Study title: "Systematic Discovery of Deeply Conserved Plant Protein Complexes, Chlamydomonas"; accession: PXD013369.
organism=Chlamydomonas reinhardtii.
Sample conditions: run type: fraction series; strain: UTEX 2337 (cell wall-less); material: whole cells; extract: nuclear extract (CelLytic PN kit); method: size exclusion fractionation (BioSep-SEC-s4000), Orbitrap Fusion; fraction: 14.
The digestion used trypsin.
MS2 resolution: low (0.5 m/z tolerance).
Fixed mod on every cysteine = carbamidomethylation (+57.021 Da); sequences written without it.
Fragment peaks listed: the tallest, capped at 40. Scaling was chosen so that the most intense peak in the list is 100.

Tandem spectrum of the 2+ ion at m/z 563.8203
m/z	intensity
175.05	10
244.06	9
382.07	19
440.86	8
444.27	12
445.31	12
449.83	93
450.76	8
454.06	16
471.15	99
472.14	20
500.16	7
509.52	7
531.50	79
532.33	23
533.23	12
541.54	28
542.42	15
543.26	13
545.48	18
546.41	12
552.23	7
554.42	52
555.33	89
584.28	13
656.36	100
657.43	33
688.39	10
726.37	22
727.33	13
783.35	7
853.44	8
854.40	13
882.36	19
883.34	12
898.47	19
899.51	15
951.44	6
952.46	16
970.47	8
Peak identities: 175.05 y1 | 454.06 b4-NH3 | 471.15 b4 | 472.14 b4 isotope | 543.26 y5 | 554.42 precursor-H2O++ | 584.28 b5 | 656.36 y6 | 657.43 y6 isotope | 853.44 b8 | 952.46 b9 | 970.47 y9
Peptide matches:
1. RAQDLPATVR, 0.99
Theoretical neutral mass: 1125.6255 Da; Bond coverage: 5 of 9; From protein: Uncharacterized protein (CHLRE_06g307750v5, A8IMR9); Protein positions: 73-82; Taxon: Chlamydomonas reinhardtii; Precursor neutral mass: 1125.626 Da; Order not shown by the fragments: A2-D4, P6-T8